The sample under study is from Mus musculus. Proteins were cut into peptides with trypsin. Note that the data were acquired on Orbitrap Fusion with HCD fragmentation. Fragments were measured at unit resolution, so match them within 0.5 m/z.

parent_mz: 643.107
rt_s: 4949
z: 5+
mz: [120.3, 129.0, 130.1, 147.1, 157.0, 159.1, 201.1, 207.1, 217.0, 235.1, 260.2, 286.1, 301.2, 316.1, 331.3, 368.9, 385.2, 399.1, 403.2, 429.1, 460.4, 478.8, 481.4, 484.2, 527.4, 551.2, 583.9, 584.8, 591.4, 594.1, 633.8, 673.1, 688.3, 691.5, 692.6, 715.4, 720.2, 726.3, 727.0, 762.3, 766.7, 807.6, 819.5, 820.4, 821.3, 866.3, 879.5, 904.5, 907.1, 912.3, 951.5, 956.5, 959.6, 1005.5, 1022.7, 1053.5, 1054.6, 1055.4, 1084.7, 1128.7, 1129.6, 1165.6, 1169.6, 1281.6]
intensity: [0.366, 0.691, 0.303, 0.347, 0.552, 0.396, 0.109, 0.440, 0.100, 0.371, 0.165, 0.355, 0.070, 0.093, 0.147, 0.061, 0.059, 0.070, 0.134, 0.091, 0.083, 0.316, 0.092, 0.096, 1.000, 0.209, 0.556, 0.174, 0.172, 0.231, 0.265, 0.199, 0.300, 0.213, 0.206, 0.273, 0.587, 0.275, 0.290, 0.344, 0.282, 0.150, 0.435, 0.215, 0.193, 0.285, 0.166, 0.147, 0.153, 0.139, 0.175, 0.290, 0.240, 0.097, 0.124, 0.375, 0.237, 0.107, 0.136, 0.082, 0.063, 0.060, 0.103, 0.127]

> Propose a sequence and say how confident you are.
FSVCVLGDQQHCDEAKAVDIPHMDIEALK
Confidence: confident

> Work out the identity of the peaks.
* 147.1 = y1 +K
* 260.2 = y2 +L
* 331.3 = y3 +A
* 460.4 = y4 +E
* 688.3 = y6 +DI
* 819.5 = y7 +M
* 956.5 = y8 +H
* 478.8 = y8²⁺
* 1053.5 = y9 +P
* 583.9 = y10²⁺ +I
* 1281.6 = y11 +D
* 726.3 = y13²⁺ +AV
* 551.2 = y15³⁺ +AK
* 594.1 = y16³⁺ +E
* 235.1 = b2 +FS
* 1128.7 = b21²⁺
* 129.0 = y1-H2O
* 217.0 = b2-H2O
* 316.1 = b3-H2O
* 207.1 = a2
* 527.4 = y9²⁺ or y14³⁺
* 120.3 = F immonium
* 820.4 = y7+i
* 1054.6 = y9+i

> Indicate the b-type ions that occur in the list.
b2 and b21.